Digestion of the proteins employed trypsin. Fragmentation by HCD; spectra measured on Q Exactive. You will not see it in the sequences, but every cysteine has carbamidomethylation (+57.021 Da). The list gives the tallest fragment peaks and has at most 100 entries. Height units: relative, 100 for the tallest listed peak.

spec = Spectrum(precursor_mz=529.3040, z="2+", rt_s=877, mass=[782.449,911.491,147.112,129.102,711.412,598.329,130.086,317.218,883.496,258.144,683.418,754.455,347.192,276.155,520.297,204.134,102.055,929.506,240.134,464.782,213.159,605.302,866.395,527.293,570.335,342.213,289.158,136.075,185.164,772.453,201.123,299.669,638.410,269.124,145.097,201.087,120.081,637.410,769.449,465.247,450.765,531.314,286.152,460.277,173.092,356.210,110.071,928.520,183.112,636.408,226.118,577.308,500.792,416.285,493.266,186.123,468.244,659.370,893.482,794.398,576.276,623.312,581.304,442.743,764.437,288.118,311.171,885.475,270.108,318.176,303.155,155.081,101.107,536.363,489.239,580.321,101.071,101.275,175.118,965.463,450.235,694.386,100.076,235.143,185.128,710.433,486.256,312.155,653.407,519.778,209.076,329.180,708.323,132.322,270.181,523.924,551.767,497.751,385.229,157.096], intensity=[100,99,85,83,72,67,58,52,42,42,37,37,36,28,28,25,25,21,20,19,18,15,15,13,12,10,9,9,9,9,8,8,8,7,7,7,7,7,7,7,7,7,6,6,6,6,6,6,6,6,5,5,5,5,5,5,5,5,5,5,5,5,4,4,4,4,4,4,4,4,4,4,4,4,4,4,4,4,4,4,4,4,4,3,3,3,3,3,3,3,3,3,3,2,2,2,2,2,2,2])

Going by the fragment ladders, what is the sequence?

Precursor m/z 529.3040, charge 2+, neutral mass 1056.593 Da.

y series, C-terminal residue first, counted from water plus a proton (19.018):
y1 147.112: +128.094 = K
y2 276.155: +129.043 = E
y3 347.192: +71.037 = A
y4 460.277: +113.085 = L/I
y5 531.314: +71.037 = A
y6 659.370: +128.056 = Q
y7 772.453: +113.083 = L/I
From the last y ion to the whole peptide (MH+): 285.15 = a gap (could be E + R, or V + W, in either order)

The b-ion series, read from the N-terminus, with a start of 1.007 (one proton):
b2 286.152: +285.145 = a gap (could be E + R, or V + W, in either order)
b4 527.293: +241.141 = a gap (could be L/I + Q, in either order)
b5 598.329: +71.036 = A
b6 711.412: +113.083 = L/I
b7 782.449: +71.037 = A
b8 911.491: +129.042 = E
Going from the last b ion to the whole peptide (MH+ minus water): 128.10 = K

Together the steps give [285.145 Da]LQALAEK, with each open stretch written as its mass. L is written for L/I.

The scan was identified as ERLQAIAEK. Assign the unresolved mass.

ER accounts for the 285.145 gap (calc. 285.144).
Its calculated mass is 1056.593 Da, and the precursor gives 1056.593.

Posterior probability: 99%
Interpreted peaks:
y1: 147.112
y2: 276.155
y3: 347.192
y4: 460.277
y5: 531.314
y6: 659.370
y7: 772.453
y8^2: 464.782
b2: 286.152
b4: 527.293
b5: 598.329
b5^2: 299.669
b6: 711.412
b6^2: 356.210
b7: 782.449
b8: 911.491
y1-H2O: 129.102
y1-NH3: 130.086
y2-H2O: 258.144
y3-H2O: 329.180
b2-NH3: 269.124
b5-H2O: 580.321
b5-NH3: 581.304
b6-NH3: 694.386
b7-H2O: 764.437
b8-H2O: 893.482
a1: 102.055
a5: 570.335
a6: 683.418
a7: 754.455
a8: 883.496
parent-H2O^2: 520.297
AE-CO internal: 173.092
AI internal: 185.128
AE internal: 201.087
immonium Q: 101.071
immonium K: 101.107
Likely interfering peptide: EVKEHVGTDQFGNK (3+), giving y3 318.176, y4 465.247, b4 486.256, b5 623.312, y8 866.395, y9 965.463